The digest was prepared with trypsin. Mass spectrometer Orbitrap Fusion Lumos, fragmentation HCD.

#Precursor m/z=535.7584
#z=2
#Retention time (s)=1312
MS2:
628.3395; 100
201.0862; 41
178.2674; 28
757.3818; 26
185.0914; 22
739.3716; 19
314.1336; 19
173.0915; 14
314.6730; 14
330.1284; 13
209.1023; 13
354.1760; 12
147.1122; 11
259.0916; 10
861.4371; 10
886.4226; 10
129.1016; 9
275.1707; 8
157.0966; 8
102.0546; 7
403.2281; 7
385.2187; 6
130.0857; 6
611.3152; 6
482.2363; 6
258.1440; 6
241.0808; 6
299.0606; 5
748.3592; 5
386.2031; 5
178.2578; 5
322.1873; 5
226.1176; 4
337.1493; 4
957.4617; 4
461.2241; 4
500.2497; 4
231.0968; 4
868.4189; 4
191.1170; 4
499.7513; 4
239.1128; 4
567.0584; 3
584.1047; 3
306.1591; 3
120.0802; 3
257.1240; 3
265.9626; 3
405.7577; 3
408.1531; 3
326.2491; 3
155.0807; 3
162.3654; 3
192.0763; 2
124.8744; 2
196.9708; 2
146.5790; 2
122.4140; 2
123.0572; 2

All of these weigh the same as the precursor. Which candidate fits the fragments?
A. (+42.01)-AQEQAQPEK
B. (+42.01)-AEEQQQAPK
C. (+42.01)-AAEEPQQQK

Option C. Count the b and y ions that match: 2 for A, 2 for B and 10 for C.

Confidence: 99%
Fragment annotation:
y5	628.3395
internal-AE	201.0862
y6	757.3818
b2	185.0914
y6-H2O	739.3716
b3	314.1336
internal-AE-CO	173.0915
y5^2	314.6730
internal-AEE	330.1284
internal-PQQ	354.1760
y1	147.1122
internal-EE	259.0916
y7	886.4226
y1-H2O	129.1016
y2	275.1707
a2	157.0966
imm E	102.0546
y3	403.2281
y3-H2O	385.2187
y1-NH3	130.0857
y5-NH3	611.3152
internal-PQQQ	482.2363
y2-NH3	258.1440
internal-EE-H2O	241.0808
y3-NH3	386.2031
internal-PQ	226.1176
y8	957.4617
internal-EE-CO	231.0968
y7-H2O	868.4189
y5-NH3^2	306.1591
internal-QQ	257.1240